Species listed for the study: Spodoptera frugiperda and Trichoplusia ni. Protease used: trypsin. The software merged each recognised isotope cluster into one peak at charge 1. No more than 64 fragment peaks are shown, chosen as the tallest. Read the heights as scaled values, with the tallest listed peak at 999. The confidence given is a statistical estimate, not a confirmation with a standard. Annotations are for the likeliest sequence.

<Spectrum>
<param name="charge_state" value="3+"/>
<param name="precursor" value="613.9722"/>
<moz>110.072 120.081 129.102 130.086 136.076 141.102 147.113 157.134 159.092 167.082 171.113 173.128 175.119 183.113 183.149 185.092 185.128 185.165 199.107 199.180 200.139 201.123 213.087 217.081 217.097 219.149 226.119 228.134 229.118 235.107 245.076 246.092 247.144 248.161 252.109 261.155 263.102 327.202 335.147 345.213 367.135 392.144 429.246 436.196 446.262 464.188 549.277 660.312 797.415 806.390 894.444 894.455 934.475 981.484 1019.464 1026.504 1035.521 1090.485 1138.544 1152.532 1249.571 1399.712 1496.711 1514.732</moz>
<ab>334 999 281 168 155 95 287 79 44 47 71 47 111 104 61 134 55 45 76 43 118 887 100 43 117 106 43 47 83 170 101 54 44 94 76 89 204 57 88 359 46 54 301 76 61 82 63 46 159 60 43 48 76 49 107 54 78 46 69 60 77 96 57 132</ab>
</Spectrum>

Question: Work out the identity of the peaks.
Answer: y1 147.113 | y2 248.161 | y3 345.213 | y4 446.262 | y7 797.415 | y8 934.475 | y9 1035.521 | y13 1399.712 | y14 1514.732 | y15++ 806.390 | b2 229.118 | y1-H2O 129.102 | y1-NH3 130.086 | y3-H2O 327.202 | y14-H2O 1496.711 | a2 201.123 | int TP-CO 171.113 | int PD-CO 185.092 | int TP 199.107 | int PD 213.087 | int GGH 252.109 | int DGGH 367.135 | int PDGGH 464.188 | immonium H 110.072 | immonium F 120.081

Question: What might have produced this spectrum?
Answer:
- DLPDGGHLTHGFFTPTK, 0.99

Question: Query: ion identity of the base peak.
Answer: The m/z 120.081 peak is immonium F, meaning the immonium ion of phenylalanine.

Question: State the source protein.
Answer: Serine hydroxymethyltransferase (LOC118264377, A0A9R0CXL6, Spodoptera frugiperda), residues 178 to 194; the same sequence is also encoded elsewhere (other genes: 1).

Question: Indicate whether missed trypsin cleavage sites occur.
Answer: None present.